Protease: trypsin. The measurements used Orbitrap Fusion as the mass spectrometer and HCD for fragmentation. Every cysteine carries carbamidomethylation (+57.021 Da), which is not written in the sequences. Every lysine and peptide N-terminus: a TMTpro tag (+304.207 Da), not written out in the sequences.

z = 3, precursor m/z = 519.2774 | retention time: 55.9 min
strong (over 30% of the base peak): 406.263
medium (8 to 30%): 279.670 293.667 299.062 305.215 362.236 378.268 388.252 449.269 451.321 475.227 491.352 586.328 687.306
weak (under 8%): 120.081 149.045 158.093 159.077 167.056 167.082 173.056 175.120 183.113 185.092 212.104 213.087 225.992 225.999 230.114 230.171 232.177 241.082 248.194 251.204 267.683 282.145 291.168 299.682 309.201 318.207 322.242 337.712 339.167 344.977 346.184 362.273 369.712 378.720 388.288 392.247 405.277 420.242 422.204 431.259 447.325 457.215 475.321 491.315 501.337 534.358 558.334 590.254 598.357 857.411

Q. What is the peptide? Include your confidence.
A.
1) SGHLGLPDEGNR (99%)

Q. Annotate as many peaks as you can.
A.
175.120  y1
346.184  y3
475.227  y4
590.254  y5
687.306  y6
857.411  y8
392.247  b1
449.269  b2
586.328  b3
293.667  b3²⁺
378.720  b5²⁺
158.093  y1-NH3
457.215  y4-H2O
431.259  b2-H2O
369.712  b5-H2O²⁺
558.334  a3
305.215  cleaved tag